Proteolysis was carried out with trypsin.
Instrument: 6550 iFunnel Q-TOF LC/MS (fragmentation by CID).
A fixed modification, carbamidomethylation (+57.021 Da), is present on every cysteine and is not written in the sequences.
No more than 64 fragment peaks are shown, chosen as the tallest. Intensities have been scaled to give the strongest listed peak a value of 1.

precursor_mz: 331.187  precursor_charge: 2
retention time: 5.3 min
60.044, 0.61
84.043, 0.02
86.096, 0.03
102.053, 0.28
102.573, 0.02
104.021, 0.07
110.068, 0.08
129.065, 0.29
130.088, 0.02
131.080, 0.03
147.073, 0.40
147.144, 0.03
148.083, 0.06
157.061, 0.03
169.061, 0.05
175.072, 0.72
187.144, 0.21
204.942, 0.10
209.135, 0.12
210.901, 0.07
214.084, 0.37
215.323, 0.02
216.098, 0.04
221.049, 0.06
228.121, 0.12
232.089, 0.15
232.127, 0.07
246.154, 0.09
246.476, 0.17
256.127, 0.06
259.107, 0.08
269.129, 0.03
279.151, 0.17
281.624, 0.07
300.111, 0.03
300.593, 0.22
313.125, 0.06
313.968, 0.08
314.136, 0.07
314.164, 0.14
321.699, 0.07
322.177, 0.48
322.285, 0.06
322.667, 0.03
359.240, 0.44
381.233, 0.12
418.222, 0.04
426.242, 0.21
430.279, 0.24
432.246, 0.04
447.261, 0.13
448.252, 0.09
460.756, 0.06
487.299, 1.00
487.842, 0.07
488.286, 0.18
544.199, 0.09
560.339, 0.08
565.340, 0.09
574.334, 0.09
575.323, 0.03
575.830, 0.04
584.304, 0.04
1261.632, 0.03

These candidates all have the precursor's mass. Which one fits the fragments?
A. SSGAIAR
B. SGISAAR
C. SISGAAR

Best fit: A
Match counts for b and y ions: 7 for A, 2 for B and 2 for C.

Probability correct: 99%
Peak assignments:
| m/z | ion |
|---|---|
| 60.044 | a1 |
| 86.096 | immonium L/I |
| 129.065 | GA internal |
| 157.061 | b2-H2O |
| 175.072 | b2 |
| 214.084 | b3-H2O |
| 216.098 | SGA internal |
| 232.089 | b3 |
| 246.154 | y2 |
| 279.151 | y6-NH3++ |
| 322.177 | p-H2O++ |
| 322.667 | p-NH3++ |
| 359.240 | y3 |
| 430.279 | y4 |
| 487.299 | y5 |
| 574.334 | y6 |